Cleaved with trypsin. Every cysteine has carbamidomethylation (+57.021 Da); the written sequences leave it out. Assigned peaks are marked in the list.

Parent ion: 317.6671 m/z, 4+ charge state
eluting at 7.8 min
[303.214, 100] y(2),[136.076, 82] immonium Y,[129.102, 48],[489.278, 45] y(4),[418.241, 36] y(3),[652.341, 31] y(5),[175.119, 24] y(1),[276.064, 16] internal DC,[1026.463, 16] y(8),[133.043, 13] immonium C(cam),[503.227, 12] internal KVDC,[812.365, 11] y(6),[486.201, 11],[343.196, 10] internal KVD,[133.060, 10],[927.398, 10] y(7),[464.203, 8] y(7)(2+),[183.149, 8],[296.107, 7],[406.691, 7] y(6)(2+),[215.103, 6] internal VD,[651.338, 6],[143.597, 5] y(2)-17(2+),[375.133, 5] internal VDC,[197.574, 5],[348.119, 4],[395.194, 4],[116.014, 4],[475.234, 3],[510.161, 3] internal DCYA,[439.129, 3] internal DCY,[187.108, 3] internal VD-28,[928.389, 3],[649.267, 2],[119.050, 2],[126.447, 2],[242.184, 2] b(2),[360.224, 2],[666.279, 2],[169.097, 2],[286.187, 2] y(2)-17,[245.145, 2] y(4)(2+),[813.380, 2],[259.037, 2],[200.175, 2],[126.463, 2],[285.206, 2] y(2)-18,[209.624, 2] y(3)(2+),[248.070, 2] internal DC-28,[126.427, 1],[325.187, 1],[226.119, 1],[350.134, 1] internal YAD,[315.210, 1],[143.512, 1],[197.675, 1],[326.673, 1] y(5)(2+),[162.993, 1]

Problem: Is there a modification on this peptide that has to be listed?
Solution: No modifications to list.

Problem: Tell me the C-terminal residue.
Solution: Arginine [R].

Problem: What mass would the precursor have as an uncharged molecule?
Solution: Neutral mass = 4 × (m/z − 1.00728) = 1266.639 Da.

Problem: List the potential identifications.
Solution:
- LKVDCYADKR | 99%